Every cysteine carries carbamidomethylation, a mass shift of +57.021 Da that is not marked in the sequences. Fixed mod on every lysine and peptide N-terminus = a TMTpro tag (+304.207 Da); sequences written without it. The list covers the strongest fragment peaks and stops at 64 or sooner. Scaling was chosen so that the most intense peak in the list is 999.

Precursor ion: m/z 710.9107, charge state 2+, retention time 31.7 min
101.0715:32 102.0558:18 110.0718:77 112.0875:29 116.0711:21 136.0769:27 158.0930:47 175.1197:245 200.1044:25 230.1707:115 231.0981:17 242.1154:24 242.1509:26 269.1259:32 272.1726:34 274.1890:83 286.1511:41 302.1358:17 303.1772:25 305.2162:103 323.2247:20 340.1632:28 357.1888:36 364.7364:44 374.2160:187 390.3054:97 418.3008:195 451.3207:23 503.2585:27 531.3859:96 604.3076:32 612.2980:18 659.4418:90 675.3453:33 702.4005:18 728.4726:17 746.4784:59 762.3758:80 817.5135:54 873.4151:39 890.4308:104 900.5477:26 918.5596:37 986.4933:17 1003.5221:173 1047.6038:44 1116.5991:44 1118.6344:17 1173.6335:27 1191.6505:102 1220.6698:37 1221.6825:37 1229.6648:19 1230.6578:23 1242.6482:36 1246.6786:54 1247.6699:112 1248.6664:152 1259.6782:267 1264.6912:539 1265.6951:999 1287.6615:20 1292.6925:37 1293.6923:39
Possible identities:
1. LLQSATEAQR | 99%
Chemical formula: C54[13C]7H106N16[15N]2O20
Monoisotopic mass: 1419.8006 Da
Precursor mass error: +4.4 ppm
Matched intensity: 40%
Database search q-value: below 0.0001
From protein: BMP/retinoic acid-inducible neural-specific protein 1 (Brinp1, Q920P3)
Organism: Mus musculus
Observed mass: 1419.807 Da
Peak annotations: 101.0715 -> immonium Q | 102.0558 -> immonium E | 112.0875 -> immonium R-17 | 158.0930 -> y(1)-17 | 175.1197 -> y(1) | 286.1511 -> y(2)-17 | 302.1358 -> internal ATE | 303.1772 -> y(2) | 305.2162 -> intact tag | 357.1888 -> y(3)-17 | 374.2160 -> y(3) | 390.3054 -> a(1) | 418.3008 -> b(1) | 503.2585 -> y(4) | 531.3859 -> b(2) | 604.3076 -> y(5) | 659.4418 -> b(3) | 675.3453 -> y(6) | 702.4005 -> prec-17^2 | 728.4726 -> b(4)-18 | 746.4784 -> b(4) | 762.3758 -> y(7) | 817.5135 -> b(5) | 873.4151 -> y(8)-17 | 890.4308 -> y(8) | 900.5477 -> b(6)-18 | 918.5596 -> b(6) | 986.4933 -> y(9)-17 | 1003.5221 -> y(9) | 1047.6038 -> b(7) | 1118.6344 -> b(8) | 1229.6648 -> b(9)-17 | 1230.6578 -> b(9)-17 M+1

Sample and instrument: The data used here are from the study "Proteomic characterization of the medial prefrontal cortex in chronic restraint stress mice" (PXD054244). Sample species: Mus musculus. The sample: material: medial prefrontal cortex. Digested with trypsin. Acquisition instrument: Orbitrap Fusion Lumos.